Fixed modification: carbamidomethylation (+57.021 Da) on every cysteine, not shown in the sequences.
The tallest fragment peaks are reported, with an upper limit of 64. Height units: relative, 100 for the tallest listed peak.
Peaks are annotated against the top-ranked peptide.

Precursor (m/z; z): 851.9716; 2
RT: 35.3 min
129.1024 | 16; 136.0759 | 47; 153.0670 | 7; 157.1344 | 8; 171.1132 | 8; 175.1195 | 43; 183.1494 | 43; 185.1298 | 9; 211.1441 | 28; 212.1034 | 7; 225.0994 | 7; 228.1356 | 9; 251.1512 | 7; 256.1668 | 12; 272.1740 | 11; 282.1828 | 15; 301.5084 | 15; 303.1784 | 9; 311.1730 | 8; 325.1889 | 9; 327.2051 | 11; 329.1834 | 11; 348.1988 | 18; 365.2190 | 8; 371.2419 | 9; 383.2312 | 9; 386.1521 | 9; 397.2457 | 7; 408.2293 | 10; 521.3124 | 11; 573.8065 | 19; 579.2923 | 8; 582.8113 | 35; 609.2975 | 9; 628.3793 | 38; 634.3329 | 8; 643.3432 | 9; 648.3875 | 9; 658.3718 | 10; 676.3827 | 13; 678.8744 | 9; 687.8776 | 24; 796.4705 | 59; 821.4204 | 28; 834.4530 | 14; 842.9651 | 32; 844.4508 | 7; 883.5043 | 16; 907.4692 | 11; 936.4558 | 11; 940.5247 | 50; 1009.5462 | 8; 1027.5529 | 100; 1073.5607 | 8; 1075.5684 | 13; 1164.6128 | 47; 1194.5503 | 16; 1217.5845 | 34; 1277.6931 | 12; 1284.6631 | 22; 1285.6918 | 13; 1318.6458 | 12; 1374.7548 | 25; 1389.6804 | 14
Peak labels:
- b2, 171.1132
- y1, 175.1195
- int PL-CO, 183.1494
- int PL, 211.1441
- int HS, 225.0994
- b3, 228.1356
- int LH, 251.1512
- b4-H2O, 311.1730
- b4, 329.1834
- b5-H2O, 408.2293
- b6-H2O, 521.3124
- y12-H2O++, 573.8065
- int PLHSGS, 579.2923
- y12++, 582.8113
- y6, 628.3793
- a7, 648.3875
- b7-H2O, 658.3718
- b7, 676.3827
- y14-H2O++, 678.8744
- y14++, 687.8776
- y8, 796.4705
- parent-H2O++, 842.9651
- y9, 883.5043
- b10, 907.4692
- y10, 940.5247
- y11-H2O, 1009.5462
- y11, 1027.5529
- b12, 1075.5684
- y12, 1164.6128
- y13, 1277.6931
- y14, 1374.7548
Best candidate: LGGTPLHSGSPAPGSVLR - 0.99
Formula: C74H123N23O23
Monoisotopic mass: 1701.9162 Da
Mass error: +7.3 ppm
Bond coverage: 11 of 17
Observed mass: 1701.929 Da
Residues whose order the peaks leave open: L1-G2, P11-A12, P13-L17

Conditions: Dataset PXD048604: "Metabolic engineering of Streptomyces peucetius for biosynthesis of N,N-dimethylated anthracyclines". Biological source: Streptomyces peucetius subsp. caesius. Protein digestion was performed with trypsin. For these measurements the instrument was Q Exactive HF and fragmentation was done by HCD.